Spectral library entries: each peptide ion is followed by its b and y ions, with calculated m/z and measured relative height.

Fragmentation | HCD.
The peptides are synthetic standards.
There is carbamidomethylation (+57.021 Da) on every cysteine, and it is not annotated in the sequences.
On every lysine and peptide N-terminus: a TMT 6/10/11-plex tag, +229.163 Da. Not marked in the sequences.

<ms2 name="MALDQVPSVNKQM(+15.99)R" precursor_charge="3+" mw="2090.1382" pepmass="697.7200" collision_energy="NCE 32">
<MZ>175.119 361.211 432.248 545.332 602.837 652.371 660.359 716.401 788.417 821.474 865.975 885.503 887.486 959.021 1204.667</MZ>
<i>22 28 28 28 33 11 100 28 72 6 11 6 39 6 17</i>
<ion>"y1" "b1" "b2" "b3" "y8^2" "y9^2" "b4" "y10^2" "b5" "b11^2" "y13^2" "b12^2" "b6" "b13^2" "y8"</ion>
</ms2>

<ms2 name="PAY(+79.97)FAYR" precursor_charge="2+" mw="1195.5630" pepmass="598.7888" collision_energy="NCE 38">
<MZ>175.119 338.182 398.260 409.219 556.288 641.290 788.358 799.317 859.395 870.355</MZ>
<i>100 31 25 10 10 36 43 6 50 10</i>
<ion>"y1" "y2" "b2" "y3" "y4" "b3" "b4" "y5" "b5" "y6"</ion>
</ms2>

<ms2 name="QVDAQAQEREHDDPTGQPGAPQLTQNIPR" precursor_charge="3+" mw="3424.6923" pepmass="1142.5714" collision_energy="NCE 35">
<MZ>175.119 272.172 358.229 385.256 457.297 499.299 533.804 572.324 627.357 628.333 643.361 692.855 728.405 761.384 771.420 818.897 841.489 842.457 876.411 969.548 970.516 1066.600 1068.001 1099.558 1137.637 1145.038</MZ>
<i>29 38 100 11 25 7 3 99 9 8 22 5 11 5 31 26 9 19 48 3 12 22 5 9 4 2</i>
<ion>"y1" "y2" "b1" "y3" "b2" "y4" "y9^2" "b3" "y5" "b9^2" "b4" "b10^2" "y6" "b11^2" "b5" "b12^2" "y7" "b6" "b13^2" "y8" "b7" "y9" "b17^2" "b8" "y10" "b19^2"</ion>
</ms2>

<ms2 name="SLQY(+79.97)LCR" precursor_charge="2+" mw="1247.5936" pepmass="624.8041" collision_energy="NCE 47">
<MZ>175.119 317.202 335.150 430.286 448.234 558.345 691.263 801.375 819.322 914.459 932.406</MZ>
<i>73 50 18 51 8 100 4 15 2 2 2</i>
<ion>"y1" "b1" "y2" "b2" "y3" "b3" "y4" "b4" "y5" "b5" "y6"</ion>
</ms2>

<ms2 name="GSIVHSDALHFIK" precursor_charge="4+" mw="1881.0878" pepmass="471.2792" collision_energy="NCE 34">
<MZ>318.718 362.221 374.224 376.276 387.247 405.737 416.230 432.914 463.251 465.936 479.308 487.308 489.360 498.769 536.821 555.311 580.337 586.376 623.841 636.428 648.867 773.487 1109.615</MZ>
<i>3 20 19 84 21 7 12 14 61 3 4 53 84 100 5 38 23 49 12 55 14 8 6</i>
<ion>"y3^2" "b5^2" "b2" "y1" "y4^2" "b6^2" "b10^3" "y9^3" "b7^2" "y10^3" "y6^2" "b3" "y2" "b8^2" "y7^2" "b9^2" "y8^2" "b4" "b10^2" "y3" "y9^2" "y4" "b9"</ion>
</ms2>